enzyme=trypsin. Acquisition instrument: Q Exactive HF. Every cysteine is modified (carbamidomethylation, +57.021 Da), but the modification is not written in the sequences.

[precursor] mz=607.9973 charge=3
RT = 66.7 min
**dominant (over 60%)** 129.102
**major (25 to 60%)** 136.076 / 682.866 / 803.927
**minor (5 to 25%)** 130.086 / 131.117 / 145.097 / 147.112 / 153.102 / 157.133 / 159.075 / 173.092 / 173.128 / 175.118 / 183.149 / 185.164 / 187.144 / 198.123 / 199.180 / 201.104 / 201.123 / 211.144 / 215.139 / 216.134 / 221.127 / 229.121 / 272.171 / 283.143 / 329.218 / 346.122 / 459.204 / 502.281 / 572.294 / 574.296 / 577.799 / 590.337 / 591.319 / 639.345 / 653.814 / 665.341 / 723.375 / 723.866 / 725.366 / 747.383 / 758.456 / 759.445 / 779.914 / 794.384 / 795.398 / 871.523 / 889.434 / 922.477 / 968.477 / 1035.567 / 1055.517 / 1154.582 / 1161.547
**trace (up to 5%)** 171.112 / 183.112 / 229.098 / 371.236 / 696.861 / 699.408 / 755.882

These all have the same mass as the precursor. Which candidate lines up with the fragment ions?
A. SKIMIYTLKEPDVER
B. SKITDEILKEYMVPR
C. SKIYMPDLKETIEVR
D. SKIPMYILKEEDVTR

The answer is B.

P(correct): 0.99
Peak assignments:
m/z 136.076: immonium Y
m/z 175.118: y1
m/z 198.123: b2-H2O
m/z 216.134: b2
m/z 272.171: y2
m/z 329.218: b3
m/z 346.122: int TDE
m/z 371.236: y3
m/z 459.204: int ITDE
m/z 502.281: y4
m/z 639.345: y10++
m/z 665.341: y5
m/z 696.861: y11++
m/z 747.383: y12++
m/z 794.384: y6
m/z 803.927: y13++
m/z 922.477: y7
m/z 1035.567: y8